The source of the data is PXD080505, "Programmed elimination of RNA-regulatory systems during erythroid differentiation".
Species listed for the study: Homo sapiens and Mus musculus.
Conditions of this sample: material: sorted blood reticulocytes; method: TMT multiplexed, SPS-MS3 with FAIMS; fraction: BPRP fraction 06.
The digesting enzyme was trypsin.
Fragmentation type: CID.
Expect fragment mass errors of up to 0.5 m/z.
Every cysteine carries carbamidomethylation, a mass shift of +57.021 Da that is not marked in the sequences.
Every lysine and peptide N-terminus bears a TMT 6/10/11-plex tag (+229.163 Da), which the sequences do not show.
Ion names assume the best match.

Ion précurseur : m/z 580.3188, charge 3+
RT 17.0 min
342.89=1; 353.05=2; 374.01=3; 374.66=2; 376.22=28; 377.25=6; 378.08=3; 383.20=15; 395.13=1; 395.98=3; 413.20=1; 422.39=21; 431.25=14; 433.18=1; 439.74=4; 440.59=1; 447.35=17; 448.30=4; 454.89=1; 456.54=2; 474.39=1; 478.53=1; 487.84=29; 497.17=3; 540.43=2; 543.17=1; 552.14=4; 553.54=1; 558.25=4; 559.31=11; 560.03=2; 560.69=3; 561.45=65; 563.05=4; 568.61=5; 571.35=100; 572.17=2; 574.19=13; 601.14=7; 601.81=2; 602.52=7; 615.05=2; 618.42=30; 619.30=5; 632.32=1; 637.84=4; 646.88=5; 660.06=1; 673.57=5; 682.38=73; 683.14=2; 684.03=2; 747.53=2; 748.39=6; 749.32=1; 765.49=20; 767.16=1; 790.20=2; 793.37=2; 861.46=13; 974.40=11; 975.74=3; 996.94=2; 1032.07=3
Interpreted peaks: 376.22 y1 | 447.35 y2 | 618.42 y4 | 765.49 y5 | 383.20 y5(2+) | 439.74 y6(2+) | 861.46 b7 | 431.25 b7(2+) | 487.84 b8(2+) | 646.88 b11(2+) | 682.38 b12(2+) | 747.53 y5-H2O | 748.39 y5-NH3 | 422.39 b7-H2O(2+) | 637.84 b11-H2O(2+) | 561.45 y3 or b9(2+) | 377.25 y1 isotope | 448.30 y2 isotope | 619.30 y4 isotope | 749.32 y5-NH3 isotope
Peptide candidates:
- DLSSASAIM[Oxidation]GNAK, very strong
Modified residues: oxidation on M9
Chemical formula: C67[13C]8H129N17[15N]2O25S
Theoretical neutral mass: 1737.9337 Da
Mass error: +0.5 ppm
Cleavages seen: 5 of 12
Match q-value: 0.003
Peptide ends: one end was not made by the enzyme